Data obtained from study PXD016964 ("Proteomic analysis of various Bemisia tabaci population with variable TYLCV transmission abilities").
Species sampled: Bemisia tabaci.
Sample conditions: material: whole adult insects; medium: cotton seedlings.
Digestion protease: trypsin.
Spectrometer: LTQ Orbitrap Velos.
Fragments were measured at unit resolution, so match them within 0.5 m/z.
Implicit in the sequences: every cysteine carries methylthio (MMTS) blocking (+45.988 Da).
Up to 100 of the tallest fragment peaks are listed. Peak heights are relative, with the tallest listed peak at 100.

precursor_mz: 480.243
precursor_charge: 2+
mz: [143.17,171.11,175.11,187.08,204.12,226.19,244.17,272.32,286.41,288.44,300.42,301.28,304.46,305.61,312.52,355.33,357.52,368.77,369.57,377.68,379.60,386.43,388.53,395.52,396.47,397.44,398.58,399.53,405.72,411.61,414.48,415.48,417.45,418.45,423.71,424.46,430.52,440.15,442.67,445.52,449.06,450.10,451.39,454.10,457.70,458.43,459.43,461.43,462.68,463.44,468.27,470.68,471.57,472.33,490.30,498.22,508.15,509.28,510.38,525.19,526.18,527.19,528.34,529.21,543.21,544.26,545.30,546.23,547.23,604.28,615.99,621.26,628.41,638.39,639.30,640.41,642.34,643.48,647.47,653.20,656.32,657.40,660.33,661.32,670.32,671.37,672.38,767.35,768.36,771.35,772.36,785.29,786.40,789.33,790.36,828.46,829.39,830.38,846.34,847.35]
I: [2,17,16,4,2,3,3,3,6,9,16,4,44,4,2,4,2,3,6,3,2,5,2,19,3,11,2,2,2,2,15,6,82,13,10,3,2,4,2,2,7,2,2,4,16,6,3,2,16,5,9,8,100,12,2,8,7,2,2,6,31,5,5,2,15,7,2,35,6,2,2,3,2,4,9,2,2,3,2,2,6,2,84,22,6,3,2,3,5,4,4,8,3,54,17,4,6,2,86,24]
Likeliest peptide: LGENEIER, 99%
Modifications: none; Monoisotopic mass: 958.4720 Da; Cleavages seen: 7 of 7; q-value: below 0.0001; From protein: Mitochondrial-processing peptidase subunit beta (BEMITA_LOCUS2702, A0A9P0C9D3); Residues: 154-161; Protein's organism: Bemisia tabaci; Order not shown by the fragments: none
Assigned peaks: y1 at 175.11 | y2 at 304.46 | y3 at 417.45 | y4 at 546.23 | y5 at 660.33 | y6 at 789.33 | y6 2+ at 395.52 | y7 at 846.34 | y7 2+ at 423.71 | b2 at 171.11 | b5 at 543.21 | b6 at 656.32 | b7 at 785.29 | y4-H2O at 528.34 | y6-H2O at 771.35 | y6-NH3 at 772.36 | y7-H2O at 828.46 | y7-NH3 at 829.39 | b5-H2O at 525.19 | b5-NH3 at 526.18 | b6-H2O at 638.39 | b6-NH3 at 639.30 | b7-H2O at 767.35 | b7-NH3 at 768.36 | precursor-H2O 2+ at 471.57 | y3 isotope at 418.45 | b5-NH3 isotope at 527.19 | b5 isotope at 544.26 | y4 isotope at 547.23 | b6-NH3 isotope at 640.41 | b6 isotope at 657.40 | y5 isotope at 661.32 | b7 isotope at 786.40 | y6 isotope at 790.36 | y7-NH3 isotope at 830.38 | y7 isotope at 847.35